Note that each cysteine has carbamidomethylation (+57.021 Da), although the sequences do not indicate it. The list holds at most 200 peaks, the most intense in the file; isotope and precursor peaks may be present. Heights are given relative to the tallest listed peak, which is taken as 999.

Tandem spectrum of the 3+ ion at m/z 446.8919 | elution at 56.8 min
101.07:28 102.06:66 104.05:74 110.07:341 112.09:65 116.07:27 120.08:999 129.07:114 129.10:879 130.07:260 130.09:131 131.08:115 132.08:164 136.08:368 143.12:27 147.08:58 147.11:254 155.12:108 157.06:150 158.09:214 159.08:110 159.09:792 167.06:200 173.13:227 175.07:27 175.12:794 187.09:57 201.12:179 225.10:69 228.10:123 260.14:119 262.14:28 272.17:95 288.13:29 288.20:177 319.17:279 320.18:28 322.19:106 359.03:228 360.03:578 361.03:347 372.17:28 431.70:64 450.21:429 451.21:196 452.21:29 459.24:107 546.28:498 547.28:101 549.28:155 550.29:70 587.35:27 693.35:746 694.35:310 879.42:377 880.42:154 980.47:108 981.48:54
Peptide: LSSATWFSHFR [secure]
Explained intensity: 56% | Observed mass: 1337.654 Da | Residues whose order the peaks leave open: L1-S2, S3-A4
Identified fragments:
* 110.07 = imm. H
* 112.09 = imm. R-17
* 120.08 = imm. F
* 131.08 = SA-28 internal
* 147.08 = SS-28 internal
* 157.06 = SS-18 internal
* 158.09 = y1-17
* 159.08 = SA internal
* 159.09 = imm. W
* 173.13 = a2
* 175.07 = SS internal
* 175.12 = y1
* 201.12 = b2
* 225.10 = SH internal
* 260.14 = TW-28 internal
* 288.13 = TW internal
* 322.19 = y2
* 372.17 = FSH internal
* 431.70 = y6-17^2
* 459.24 = y3
* 546.28 = y4
* 547.28 = y4+i
* 693.35 = y5
* 694.35 = y5+i
* 879.42 = y6
* 880.42 = y6+i
* 980.47 = y7
* 981.48 = y7+i

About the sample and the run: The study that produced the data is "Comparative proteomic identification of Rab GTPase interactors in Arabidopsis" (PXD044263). In terms of species, the sample is from Arabidopsis thaliana. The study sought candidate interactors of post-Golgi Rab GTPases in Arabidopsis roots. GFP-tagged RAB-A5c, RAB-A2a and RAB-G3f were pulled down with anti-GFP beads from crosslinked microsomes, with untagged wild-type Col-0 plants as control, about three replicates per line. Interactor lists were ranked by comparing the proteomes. Peptides were generated by digestion with trypsin. Mass spectrometer: Q Exactive.